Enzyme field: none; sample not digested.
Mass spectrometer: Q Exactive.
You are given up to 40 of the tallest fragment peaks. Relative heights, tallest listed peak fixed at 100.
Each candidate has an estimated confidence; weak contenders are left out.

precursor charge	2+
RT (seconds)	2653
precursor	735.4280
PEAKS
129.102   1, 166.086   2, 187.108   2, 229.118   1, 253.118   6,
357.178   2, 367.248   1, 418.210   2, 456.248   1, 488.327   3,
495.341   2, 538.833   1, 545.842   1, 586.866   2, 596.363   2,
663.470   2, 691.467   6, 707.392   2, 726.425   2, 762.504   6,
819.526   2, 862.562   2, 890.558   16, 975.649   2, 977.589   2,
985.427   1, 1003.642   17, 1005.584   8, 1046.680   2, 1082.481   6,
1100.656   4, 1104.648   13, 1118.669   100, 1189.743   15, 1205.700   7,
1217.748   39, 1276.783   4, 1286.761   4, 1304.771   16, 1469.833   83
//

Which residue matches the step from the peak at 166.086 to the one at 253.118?
The residue mass of serine (S) is 87.032, which matches the gap of 87.032.

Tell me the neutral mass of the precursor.
From (m/z − 1.00728) × 2 we get 1468.841 Da.

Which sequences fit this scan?
LPRKPVAGALDVSF
Confidence: 0.99

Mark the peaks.
166.086	y1 +F
253.118	y2 +S
367.248	b3 +LPR
495.341	b4 +K
691.467	b6 +PV
762.504	b7 +A
819.526	b8 +G
890.558	b9 +A
1003.642	b10 +L
1118.669	b11 +D
1217.748	b12 +V
1304.771	b13 +S
1100.656	b11-H2O
1286.761	b13-H2O
663.470	a6
862.562	a9
975.649	a10
1189.743	a12
1276.783	a13
726.425	p-H2O²⁺
187.108	int(VS)
229.118	int(LD)
357.178	int(GALD)

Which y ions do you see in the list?
y1 and y2.

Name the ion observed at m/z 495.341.
The peak at m/z 495.341 is assigned to b4, which represents the first 4 residues (LPRK), charge 1+.